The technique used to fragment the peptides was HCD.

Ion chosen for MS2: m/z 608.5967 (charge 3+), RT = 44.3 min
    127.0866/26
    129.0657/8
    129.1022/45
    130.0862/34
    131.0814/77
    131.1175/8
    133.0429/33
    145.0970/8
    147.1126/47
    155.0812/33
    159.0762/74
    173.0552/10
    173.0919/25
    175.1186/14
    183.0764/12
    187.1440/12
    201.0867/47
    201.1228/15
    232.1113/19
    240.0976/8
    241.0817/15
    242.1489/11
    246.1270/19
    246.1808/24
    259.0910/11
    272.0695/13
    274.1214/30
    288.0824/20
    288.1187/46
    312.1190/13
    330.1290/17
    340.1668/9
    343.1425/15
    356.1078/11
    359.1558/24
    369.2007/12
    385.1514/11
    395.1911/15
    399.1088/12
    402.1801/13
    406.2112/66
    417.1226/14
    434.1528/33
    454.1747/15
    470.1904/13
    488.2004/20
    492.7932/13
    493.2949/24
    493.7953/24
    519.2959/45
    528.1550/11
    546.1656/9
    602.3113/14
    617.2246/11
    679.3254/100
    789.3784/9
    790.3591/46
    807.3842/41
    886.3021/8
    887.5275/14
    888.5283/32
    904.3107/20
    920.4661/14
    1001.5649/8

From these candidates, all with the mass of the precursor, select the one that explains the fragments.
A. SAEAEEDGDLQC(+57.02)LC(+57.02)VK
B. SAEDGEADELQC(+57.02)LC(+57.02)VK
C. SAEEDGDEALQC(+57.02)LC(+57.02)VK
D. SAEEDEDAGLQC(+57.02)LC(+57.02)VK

A (SAEAEEDGDLQC(+57.02)LC(+57.02)VK). The counts of b and y ions that match are 13 for A, 11 for B, 11 for C and 11 for D.

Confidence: 99%
What each peak is:
mz,ion
129.1022,y1-H2O
130.0862,y1-NH3
131.0814,a2
133.0429,imm. C(cam)
147.1126,y1
159.0762,b2
173.0552,internal DG
173.0919,internal AE-CO
183.0764,internal AE-H2O
201.0867,internal AE
241.0817,internal EE-H2O
242.1489,internal LQ
246.1270,internal C(+57.02)L-CO
246.1808,y2
259.0910,internal EE
274.1214,internal C(+57.02)L
288.0824,internal DGD
288.1187,b3
312.1190,internal EAE-H2O
330.1290,internal EAE
340.1668,y5 2+
359.1558,b4
402.1801,internal LQC(+57.02)
406.2112,y3
417.1226,internal EDGD
434.1528,internal C(+57.02)LC(+57.02)
470.1904,b5-H2O
488.2004,b5
519.2959,y4
679.3254,y5
790.3591,y6-NH3
807.3842,y6
886.3021,b9-H2O
904.3107,b9
920.4661,y7